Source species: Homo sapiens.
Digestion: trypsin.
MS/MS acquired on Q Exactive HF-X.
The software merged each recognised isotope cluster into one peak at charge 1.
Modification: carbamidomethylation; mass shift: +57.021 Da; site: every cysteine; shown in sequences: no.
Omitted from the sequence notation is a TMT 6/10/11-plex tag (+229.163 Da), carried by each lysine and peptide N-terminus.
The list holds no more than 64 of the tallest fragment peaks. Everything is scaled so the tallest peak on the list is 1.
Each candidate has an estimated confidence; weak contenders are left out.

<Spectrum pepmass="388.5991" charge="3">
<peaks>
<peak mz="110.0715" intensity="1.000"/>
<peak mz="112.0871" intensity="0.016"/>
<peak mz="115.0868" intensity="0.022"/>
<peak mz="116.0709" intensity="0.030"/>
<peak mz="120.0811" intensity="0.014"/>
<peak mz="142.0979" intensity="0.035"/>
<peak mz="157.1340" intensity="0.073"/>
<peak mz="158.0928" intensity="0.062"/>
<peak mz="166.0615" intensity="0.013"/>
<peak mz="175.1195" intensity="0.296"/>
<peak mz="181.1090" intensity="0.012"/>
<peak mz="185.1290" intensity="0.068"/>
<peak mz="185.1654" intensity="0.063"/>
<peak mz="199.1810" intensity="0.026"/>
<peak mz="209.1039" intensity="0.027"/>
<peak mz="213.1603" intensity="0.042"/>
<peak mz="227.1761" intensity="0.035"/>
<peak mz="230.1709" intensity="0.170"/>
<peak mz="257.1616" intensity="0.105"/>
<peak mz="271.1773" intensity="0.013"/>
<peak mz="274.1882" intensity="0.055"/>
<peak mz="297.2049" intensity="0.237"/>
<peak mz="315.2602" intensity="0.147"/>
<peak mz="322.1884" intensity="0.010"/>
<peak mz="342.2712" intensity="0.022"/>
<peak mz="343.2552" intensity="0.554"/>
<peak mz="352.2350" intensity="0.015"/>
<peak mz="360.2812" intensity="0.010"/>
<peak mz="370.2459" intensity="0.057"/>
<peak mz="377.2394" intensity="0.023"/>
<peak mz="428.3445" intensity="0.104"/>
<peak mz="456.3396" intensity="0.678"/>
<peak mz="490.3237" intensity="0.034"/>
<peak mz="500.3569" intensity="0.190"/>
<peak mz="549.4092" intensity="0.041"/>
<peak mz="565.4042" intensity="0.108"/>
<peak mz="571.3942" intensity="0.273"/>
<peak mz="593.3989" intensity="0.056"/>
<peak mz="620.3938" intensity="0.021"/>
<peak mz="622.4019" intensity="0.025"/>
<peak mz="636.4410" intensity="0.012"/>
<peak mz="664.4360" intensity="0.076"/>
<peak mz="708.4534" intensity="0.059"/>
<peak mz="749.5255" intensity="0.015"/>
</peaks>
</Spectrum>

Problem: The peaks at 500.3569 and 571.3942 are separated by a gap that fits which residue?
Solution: The distance between the peaks is 71.0373, which fits the residue mass of alanine (A), 71.0371.

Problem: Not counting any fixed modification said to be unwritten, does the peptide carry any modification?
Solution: No, nothing to report.

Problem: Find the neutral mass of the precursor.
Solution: From (m/z − 1.00728) × 3 we get 1162.775 Da.

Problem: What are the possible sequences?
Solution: LIHAILVR
Assignment confidence: 99%
Next best: none

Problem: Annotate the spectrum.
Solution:
y1	175.1195
y2	274.1882
y4	500.3569
y5	571.3942
y6	708.4534
b1	343.2552
b2	456.3396
b3	593.3989
b3 2+	297.2049
b4	664.4360
y1-NH3	158.0928
y2-NH3	257.1616
y3-NH3	370.2459
a1	315.2602
a2	428.3445
a3	565.4042
a4	636.4410
internal AI-CO	157.1340
internal HA-CO	181.1090
internal AI	185.1290
internal LV-CO	185.1654
internal IL-CO	199.1810
internal HA	209.1039
internal LV	213.1603
internal IL	227.1761
internal IHA	322.1884
imm H	110.0715
imm R-NH3	112.0871
whole tag	230.1709